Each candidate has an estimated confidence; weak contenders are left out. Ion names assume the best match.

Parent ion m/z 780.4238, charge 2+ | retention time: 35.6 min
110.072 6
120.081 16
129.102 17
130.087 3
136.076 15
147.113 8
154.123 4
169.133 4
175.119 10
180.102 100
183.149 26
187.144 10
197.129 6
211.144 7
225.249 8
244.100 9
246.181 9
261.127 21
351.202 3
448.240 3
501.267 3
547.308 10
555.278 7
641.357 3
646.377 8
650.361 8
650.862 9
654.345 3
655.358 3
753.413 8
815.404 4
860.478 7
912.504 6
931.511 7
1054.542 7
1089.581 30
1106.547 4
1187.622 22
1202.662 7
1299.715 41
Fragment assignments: [(147.113, "y1"), (246.181, "y2"), (448.240, "y4"), (547.308, "y5"), (646.377, "y6"), (860.478, "y8"), (931.511, "y9"), (1089.581, "y11"), (1202.662, "y12"), (1299.715, "y13"), (650.361, "y13 2+"), (261.127, "b2"), (815.404, "b8"), (129.102, "y1-H2O"), (130.087, "y1-NH3"), (641.357, "y13-H2O 2+"), (197.129, "b2-CH4SO"), (555.278, "int. PLGTAD"), (650.862, "y13 2+ iso1")]
Interpretation: LM[+15.9949]PLGTADVVVSDVK
ID confidence: 99%
Modified residues: oxidation on M2
Elemental formula: C68H118N16O23S
Error: +3.5 ppm
Matched intensity: 43%
Backbone bonds with an ion: 11 of 14
Measured neutral mass: 1558.833 Da
Residues whose order the peaks leave open: L1-M2, G5-T6, S12-D13

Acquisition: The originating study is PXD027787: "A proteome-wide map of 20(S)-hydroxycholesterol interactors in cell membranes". The biological material was derived from Mus musculus. Sample details: strain: NIH3T3; material: cell lysate; extract: biotinylated 20(S)-hydroxycholesterol probe pulldown. The proteins underwent trypsin digestion. Tandem mass spectra were obtained by HCD.